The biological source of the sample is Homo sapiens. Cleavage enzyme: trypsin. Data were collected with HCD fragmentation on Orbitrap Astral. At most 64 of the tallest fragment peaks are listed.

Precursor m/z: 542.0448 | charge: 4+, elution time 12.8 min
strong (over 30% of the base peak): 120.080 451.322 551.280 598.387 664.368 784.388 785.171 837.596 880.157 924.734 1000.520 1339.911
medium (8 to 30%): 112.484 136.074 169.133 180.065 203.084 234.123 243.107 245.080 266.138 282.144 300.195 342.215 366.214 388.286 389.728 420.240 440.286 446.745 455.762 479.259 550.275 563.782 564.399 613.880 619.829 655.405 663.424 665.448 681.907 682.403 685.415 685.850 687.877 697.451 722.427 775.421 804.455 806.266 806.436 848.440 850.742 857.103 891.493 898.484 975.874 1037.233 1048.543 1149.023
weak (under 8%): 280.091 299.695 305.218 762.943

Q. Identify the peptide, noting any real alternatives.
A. [TMTpro]-DMILNFAEQNSFK[TMTpro]
Confidence: very high

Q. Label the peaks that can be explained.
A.
451.322 y1
598.387 y2
299.695 y2^2+
685.415 y3
420.240 b1
551.280 b2
664.368 b3
891.493 b5
685.850 y9-H2O^2+
120.080 Imm-F